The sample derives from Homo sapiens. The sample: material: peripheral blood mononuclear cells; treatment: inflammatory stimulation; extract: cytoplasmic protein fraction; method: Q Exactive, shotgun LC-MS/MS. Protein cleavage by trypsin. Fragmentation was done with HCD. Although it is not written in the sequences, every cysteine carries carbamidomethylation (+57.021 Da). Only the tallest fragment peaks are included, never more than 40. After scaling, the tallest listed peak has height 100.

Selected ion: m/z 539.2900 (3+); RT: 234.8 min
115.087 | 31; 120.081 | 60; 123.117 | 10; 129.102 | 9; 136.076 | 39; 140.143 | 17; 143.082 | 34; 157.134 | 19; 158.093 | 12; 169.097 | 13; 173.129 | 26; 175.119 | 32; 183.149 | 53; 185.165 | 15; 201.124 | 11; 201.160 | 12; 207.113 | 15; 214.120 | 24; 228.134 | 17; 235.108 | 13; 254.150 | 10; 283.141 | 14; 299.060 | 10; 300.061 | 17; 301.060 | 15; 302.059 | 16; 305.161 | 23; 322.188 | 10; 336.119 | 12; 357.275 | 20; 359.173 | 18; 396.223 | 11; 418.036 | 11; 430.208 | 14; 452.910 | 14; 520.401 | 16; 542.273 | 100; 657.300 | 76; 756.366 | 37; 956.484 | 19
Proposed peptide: AAALSFVSLVDGYFR
Assignment confidence: 0.99
PTMs: none; Chemical formula: C76H114N18O21; Taxon: Homo sapiens; Observed mass: 1614.848 Da; Residues whose order the peaks leave open: L4-V7, S8-L9, G12-Y13
Peak annotations:
| m/z | ion |
|---|---|
| 175.119 | y1 |
| 322.188 | y2 |
| 542.273 | y4 |
| 657.300 | y5 |
| 756.366 | y6 |
| 956.484 | y8 |
| 143.082 | b2 |
| 214.120 | b3 |
| 158.093 | y1-NH3 |
| 305.161 | y2-NH3 |
| 396.223 | b5-H2O |
| 115.087 | a2 |
| 173.129 | int LS-CO |
| 201.124 | int LS |
| 207.113 | int SF-CO |
| 235.108 | int SF |
| 336.119 | int DGY |
| 120.081 | imm. F |
| 136.076 | imm. Y |